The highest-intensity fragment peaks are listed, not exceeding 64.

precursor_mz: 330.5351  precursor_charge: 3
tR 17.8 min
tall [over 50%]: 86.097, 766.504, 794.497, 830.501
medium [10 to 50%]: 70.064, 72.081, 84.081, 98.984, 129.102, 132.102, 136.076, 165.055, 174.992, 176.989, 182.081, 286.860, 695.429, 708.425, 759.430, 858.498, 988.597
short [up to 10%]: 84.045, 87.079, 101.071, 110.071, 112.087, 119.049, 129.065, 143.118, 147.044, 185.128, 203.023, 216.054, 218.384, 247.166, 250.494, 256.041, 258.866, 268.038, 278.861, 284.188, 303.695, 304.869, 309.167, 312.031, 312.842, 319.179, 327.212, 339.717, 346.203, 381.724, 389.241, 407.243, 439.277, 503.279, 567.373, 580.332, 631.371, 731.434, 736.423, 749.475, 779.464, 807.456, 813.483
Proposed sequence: RAM[+15.9949]KKGAVL (confidence 0.95)
Mods: oxidation on M3 | Monoisotopic mass: 988.5852 Da | Mass error: -1.7 ppm | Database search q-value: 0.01 | Protein match: Chromosome alignment-maintaining phosphoprotein 1 (CHAMP1, Q96JM3) | Residues: 717-725 | Measured neutral mass: 988.583 Da | Order not shown by the fragments: R1-K4, G6-A7
Peak identities:
830.501 → a_8+
86.097 → immonium L/I
794.497 → b_8-CH4SO+
132.102 → y_1+
858.498 → b_8+
84.081 → immonium K-NH3
72.081 → immonium V
695.429 → b_7-CH4SO+
759.430 → b_7+
631.371 → b_5+
731.434 → a_7+
567.373 → b_5-CH4SO+
112.087 → immonium R-NH3
439.277 → b_4-CH4SO+
503.279 → b_4+

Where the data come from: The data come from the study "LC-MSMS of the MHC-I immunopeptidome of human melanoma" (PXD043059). The sample material stems from Homo sapiens. The sample: extract: MHC class I immunoprecipitated peptides. Peptides analyzed as is, no protease digest. Instrument: orbitrap.